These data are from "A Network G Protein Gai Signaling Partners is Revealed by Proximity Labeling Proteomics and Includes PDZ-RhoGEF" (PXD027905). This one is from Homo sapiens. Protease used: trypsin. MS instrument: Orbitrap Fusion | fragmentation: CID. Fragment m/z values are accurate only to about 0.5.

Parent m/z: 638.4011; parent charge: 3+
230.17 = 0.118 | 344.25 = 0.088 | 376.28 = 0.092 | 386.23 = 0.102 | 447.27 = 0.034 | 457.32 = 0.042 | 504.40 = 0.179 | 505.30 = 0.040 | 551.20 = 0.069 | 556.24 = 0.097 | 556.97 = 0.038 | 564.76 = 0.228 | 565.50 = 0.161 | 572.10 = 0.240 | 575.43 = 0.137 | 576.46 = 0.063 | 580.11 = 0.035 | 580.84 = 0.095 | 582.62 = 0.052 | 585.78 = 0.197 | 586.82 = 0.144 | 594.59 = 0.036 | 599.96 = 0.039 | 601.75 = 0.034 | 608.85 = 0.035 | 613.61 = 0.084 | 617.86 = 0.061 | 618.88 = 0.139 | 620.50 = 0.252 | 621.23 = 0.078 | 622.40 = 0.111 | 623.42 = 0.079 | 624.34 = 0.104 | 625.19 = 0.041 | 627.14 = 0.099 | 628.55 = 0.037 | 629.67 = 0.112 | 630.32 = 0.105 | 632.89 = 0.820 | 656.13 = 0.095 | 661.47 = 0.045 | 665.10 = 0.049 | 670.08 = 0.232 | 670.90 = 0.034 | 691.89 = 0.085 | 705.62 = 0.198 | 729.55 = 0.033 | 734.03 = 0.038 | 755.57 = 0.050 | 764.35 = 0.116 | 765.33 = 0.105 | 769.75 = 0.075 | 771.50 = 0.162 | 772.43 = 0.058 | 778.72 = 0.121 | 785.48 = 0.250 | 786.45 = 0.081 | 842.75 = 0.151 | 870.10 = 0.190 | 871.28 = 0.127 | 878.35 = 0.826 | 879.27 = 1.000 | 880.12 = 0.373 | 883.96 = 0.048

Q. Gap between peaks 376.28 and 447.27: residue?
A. The residue matching the gap of 70.99 is alanine (A), residue mass 71.04.

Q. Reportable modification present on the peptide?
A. Yes. Modification list: a TMT 6/10/11-plex tag on the N-terminus, a TMT 6/10/11-plex tag on K6 and a TMT 6/10/11-plex tag on K12.

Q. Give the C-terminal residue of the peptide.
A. Lysine (K)

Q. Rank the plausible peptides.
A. [TMT6plex]-RAQGEK[TMT6plex]PLAGAK[TMT6plex] (99%)

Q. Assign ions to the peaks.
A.
y1 376.28
b1 or b5++ 386.23
y2 447.27
b2 457.32
y3 504.40
y3 iso1 505.30
y7++ 572.10
y4 575.43
y4 iso1 576.46
b7++ 613.61
y9-H2O++ 656.13
y9++ 665.10
b8++ 670.08
b9++ 705.62
b10++ 734.03
b11++ 769.75
b5 771.50
b5 iso1 772.43
y6 785.48
y6 iso1 786.45

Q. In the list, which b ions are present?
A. b2, b5, b7, b8, b9, b10 and b11.

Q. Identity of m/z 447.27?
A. What appears at m/z 447.27 is y2, namely the last 2 residues (AK), charge 1+.